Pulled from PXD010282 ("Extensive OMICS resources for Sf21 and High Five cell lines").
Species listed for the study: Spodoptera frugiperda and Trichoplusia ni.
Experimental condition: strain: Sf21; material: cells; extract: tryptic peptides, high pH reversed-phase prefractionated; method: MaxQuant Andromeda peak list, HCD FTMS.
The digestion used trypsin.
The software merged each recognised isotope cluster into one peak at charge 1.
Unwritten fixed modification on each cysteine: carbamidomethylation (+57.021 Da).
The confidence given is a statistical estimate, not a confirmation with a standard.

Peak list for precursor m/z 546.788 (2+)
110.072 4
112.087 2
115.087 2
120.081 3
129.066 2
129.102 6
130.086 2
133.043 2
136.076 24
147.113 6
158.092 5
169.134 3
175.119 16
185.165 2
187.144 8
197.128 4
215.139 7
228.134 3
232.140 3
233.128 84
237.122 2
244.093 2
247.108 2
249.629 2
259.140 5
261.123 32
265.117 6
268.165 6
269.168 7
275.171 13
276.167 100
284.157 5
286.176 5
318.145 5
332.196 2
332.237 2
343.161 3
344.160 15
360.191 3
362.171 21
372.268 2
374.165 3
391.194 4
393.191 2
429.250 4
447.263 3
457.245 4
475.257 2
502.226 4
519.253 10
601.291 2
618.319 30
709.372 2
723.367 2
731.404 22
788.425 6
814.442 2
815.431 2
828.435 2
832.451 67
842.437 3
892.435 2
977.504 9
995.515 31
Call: PYTIVQDTR
Probability: 90%
Elemental formula: C48H77N13O16
Monoisotopic mass: 1091.5611 Da
Order not fixed by the main ion series: none
Matched peaks: y1 at 175.119 | y2 at 276.167 | y3 at 391.194 | y4 at 519.253 | y5 at 618.319 | y6 at 731.404 | y7 at 832.451 | y8 at 995.515 | b2 at 261.123 | b3 at 362.171 | b4 at 475.257 | y1-NH3 at 158.092 | y2-NH3 at 259.140 | y3-NH3 at 374.165 | y4-NH3 at 502.226 | y5-NH3 at 601.291 | y7-H2O at 814.442 | y7-NH3 at 815.431 | y8-H2O at 977.504 | b3-H2O at 344.160 | b4-H2O at 457.245 | a2 at 233.128 | a4 at 447.263 | int TI-CO at 187.144 | int TI-H2O at 197.128 | int TI at 215.139 | int VQ at 228.134 | int YT-CO at 237.122 | int QD at 244.093 | int YT-H2O at 247.108 | int YT at 265.117 | int VQD at 343.161 | imm(R-NH3) at 112.087 | imm(Y) at 136.076